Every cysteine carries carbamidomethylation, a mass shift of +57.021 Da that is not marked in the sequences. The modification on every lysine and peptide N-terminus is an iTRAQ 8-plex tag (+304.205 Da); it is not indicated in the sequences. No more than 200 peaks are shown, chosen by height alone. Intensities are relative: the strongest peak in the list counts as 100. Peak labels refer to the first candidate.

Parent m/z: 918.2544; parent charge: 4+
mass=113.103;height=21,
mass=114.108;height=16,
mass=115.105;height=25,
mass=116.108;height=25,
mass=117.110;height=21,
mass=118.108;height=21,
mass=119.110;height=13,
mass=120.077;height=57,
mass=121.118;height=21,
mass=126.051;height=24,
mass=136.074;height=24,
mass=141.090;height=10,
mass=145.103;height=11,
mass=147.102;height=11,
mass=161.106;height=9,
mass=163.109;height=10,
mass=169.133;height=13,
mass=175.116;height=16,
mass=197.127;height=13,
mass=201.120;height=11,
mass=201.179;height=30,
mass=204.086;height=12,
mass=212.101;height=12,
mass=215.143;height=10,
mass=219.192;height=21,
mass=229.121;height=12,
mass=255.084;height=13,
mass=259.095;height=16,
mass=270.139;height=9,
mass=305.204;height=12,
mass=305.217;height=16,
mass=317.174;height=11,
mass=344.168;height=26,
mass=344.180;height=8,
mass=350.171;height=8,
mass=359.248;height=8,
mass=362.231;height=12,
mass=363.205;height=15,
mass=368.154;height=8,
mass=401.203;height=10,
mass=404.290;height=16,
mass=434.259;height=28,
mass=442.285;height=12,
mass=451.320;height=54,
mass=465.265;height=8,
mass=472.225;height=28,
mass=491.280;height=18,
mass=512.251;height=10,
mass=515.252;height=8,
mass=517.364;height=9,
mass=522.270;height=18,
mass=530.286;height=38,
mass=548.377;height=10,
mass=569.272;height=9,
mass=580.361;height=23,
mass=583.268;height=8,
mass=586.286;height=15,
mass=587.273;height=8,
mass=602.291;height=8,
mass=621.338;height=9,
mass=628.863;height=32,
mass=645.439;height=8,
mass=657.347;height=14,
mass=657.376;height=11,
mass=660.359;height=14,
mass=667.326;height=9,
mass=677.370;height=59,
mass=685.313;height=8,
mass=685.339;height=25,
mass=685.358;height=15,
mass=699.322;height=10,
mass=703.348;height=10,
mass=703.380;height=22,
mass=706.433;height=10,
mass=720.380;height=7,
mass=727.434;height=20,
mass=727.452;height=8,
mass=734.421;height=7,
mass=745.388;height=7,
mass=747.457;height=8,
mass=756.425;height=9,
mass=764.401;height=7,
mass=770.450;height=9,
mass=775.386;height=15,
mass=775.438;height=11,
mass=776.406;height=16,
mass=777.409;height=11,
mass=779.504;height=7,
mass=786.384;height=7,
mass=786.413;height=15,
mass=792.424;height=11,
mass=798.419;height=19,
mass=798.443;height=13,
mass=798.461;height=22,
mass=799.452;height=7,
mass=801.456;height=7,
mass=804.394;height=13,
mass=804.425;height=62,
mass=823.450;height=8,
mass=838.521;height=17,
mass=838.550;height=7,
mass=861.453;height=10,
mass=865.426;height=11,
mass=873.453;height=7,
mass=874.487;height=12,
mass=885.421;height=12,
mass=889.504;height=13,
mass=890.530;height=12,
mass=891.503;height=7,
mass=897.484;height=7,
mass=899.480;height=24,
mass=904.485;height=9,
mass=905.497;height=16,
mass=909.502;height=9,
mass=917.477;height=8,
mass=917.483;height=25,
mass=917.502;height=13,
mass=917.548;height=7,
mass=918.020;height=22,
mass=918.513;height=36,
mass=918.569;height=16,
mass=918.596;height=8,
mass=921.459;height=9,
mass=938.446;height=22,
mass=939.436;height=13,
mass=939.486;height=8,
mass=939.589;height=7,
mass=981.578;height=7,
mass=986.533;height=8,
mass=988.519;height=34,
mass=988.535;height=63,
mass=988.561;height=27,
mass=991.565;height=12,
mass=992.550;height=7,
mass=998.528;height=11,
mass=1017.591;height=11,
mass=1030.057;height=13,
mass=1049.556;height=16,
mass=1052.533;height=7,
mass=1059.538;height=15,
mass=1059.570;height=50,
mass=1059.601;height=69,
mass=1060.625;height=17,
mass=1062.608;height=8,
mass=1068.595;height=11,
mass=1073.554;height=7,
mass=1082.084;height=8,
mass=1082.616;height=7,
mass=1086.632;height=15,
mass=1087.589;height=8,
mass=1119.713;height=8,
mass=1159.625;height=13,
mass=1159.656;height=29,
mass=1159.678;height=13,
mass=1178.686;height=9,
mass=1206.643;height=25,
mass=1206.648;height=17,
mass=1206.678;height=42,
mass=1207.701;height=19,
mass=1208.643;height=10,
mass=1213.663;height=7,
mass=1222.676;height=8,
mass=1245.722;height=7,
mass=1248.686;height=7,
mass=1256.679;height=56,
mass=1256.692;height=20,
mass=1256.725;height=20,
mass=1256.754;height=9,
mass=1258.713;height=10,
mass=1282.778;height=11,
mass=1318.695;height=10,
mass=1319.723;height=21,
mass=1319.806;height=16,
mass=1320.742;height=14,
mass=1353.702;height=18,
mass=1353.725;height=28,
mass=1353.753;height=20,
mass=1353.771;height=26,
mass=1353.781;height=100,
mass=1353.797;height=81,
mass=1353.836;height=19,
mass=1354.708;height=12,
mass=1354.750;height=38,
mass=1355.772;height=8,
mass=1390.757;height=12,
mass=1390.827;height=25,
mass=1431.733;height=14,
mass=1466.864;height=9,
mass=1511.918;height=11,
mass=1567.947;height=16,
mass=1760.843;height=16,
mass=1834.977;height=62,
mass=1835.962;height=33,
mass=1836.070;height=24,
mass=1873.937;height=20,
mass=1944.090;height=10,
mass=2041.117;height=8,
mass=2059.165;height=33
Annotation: {"451.320": "y1", "580.361": "y2", "727.434": "y3", "1159.625": "y7", "1256.679": "y8", "1353.725": "y9", "677.370": "y9²⁺", "904.485": "y15²⁺", "434.259": "b1", "491.280": "b2", "703.348": "b4", "804.394": "b5", "988.519": "b7", "1059.570": "b8", "1206.643": "b9", "1319.723": "b10", "1390.757": "b11", "873.453": "y4-NH3", "685.339": "b4-H2O", "786.384": "b5-H2O", "899.480": "b6-H2O", "344.168": "int(PVM(+15.99))", "363.205": "int(PPPA)", "401.203": "int(DTIA)", "472.225": "int(PVM(+15.99)GA)", "136.074": "immonium Y", "113.103": "reporter ion", "114.108": "reporter ion", "115.105": "reporter ion", "116.108": "reporter ion", "117.110": "reporter ion", "118.108": "reporter ion", "119.110": "reporter ion", "121.118": "reporter ion"}
Putative peptide: EGPDTIAAFIAEPVM(+15.99)GAGGVIPPPATYFEK
Assignment confidence: fairly confident, 90%
Lower-ranked matches: -
Calculated monoisotopic mass: 3668.9261 Da; Mass error: +17.0 ppm; Share of listed intensity explained: 24%; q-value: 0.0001; Observed mass: 3668.988 Da; Stretches of unproven order: P3-D4, I6-A7, E12-M15, G16-I21, P24-Y27

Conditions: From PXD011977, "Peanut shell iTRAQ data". The sample under study is from Arachis hypogaea. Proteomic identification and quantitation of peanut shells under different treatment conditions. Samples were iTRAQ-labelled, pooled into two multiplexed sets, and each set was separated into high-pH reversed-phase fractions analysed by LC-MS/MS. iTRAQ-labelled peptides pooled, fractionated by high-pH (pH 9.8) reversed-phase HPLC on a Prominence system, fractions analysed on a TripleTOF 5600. The sample: run type: fraction series; material: shell; extract: high-pH reversed-phase peptide fraction; itraq channels: mixed treatment conditions. The sample was digested using trypsin. The instrument was TripleTOF 5600.